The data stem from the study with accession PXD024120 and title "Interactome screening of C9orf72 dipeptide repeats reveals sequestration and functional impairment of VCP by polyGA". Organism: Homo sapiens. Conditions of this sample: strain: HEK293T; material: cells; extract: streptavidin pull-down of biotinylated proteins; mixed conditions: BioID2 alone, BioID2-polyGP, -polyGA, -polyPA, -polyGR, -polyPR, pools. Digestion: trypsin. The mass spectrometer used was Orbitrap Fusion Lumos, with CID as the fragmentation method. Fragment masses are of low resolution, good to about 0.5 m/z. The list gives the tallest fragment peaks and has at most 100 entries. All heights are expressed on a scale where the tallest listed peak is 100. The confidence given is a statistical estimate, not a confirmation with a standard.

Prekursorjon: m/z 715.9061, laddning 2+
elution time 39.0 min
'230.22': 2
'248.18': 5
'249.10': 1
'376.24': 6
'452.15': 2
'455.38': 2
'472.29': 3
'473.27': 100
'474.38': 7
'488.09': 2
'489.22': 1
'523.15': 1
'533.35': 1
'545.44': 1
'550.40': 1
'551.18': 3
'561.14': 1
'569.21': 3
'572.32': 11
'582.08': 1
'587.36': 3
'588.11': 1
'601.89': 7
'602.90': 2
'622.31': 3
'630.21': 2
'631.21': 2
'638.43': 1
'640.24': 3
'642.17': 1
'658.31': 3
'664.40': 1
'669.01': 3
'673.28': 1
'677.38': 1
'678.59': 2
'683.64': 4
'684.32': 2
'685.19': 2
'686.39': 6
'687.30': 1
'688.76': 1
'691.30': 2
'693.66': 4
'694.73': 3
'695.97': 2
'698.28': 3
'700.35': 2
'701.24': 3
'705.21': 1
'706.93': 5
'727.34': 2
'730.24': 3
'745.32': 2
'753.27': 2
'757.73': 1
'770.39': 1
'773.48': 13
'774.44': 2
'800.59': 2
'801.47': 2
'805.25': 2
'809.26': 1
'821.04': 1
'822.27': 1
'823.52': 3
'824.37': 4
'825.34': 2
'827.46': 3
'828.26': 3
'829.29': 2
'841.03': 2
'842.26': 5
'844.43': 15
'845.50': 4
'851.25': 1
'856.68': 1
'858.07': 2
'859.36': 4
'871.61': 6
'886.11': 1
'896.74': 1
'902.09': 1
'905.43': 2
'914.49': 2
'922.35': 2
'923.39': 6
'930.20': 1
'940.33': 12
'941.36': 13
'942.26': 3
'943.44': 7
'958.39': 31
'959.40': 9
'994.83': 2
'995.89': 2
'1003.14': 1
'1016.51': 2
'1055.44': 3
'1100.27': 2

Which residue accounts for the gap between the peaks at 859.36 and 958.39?
It works out to 99.03, which fits valine (V) (residue mass 99.07).

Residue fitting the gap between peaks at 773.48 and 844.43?
The spacing of 70.95 matches alanine (A), whose residue mass is 71.04.

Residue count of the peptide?
The peptide is 12 residues long.

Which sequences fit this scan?
LGSTEVASNVPK[+229.1629] [99%]

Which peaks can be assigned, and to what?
{"y2+": 473.27, "b10+": 958.39, "y6+": 844.43, "b10-NH3+": 941.36, "y5+": 773.48, "b10-H2O+": 940.33, "y3+": 572.32, "b10+ isotope": 959.40, "y7+": 943.44, "y2+ isotope": 474.38, "y4+": 686.39, "y1+": 376.24, "b9-NH3+": 842.26, "prec-H2O++": 706.93, "y6+ isotope": 845.50, "b9+": 859.36, "b10-NH3+ isotope": 942.26, "y6-NH3+": 827.46, "b7-H2O+": 640.24, "y7++": 472.29, "b6-H2O+": 569.21, "b7+": 658.31, "b11+": 1055.44, "b5+": 488.09, "y5+ isotope": 774.44, "a3+": 230.22, "b8-H2O+": 727.34, "y4+ isotope": 687.30}

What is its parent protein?
YTH domain-containing family protein 2 (YTHDF2, Q9Y5A9), residues 194 to 205.

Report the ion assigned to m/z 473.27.
At m/z 473.27: y2+, corresponding to the last 2 residues (PK), charge 1+.

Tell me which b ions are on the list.
b5, b7, b9, b10 and b11.